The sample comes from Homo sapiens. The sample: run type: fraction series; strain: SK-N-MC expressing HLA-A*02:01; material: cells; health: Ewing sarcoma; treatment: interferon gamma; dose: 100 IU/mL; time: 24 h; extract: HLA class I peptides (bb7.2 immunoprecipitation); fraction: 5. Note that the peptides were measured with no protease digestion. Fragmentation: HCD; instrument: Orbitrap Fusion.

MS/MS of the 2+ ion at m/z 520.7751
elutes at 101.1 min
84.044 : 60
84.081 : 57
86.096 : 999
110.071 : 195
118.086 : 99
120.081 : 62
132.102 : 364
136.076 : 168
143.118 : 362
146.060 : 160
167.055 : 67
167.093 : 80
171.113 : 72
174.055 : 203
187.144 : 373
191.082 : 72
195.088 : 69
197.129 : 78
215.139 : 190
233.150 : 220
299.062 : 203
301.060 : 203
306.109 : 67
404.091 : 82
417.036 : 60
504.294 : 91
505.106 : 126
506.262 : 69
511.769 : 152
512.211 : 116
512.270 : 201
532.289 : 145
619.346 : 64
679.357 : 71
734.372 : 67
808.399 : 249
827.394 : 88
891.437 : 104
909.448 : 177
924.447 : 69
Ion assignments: 84.044 is a1, 86.096 is imm L/I, 110.071 is imm H, 120.081 is imm F, 132.102 is y1, 143.118 is LG-CO internal, 167.093 is GH-CO internal, 171.113 is LG internal, 195.088 is GH internal, 197.129 is a2, 215.139 is y2-H2O, 233.150 is y2, 504.294 is a5, 511.769 is precursor-H2O^2+, 532.289 is b5, 679.357 is b6, 808.399 is b7, 891.437 is b8-H2O, 909.448 is b8
Shortlist:
* [-17.0265]-QLLGHFETL (very high)
Modified residues: cyclisation to pyroglutamate on the N-terminus | Precursor error: +1.7 ppm | Intensity explained: 59% | Bonds covered: 4 of 8 | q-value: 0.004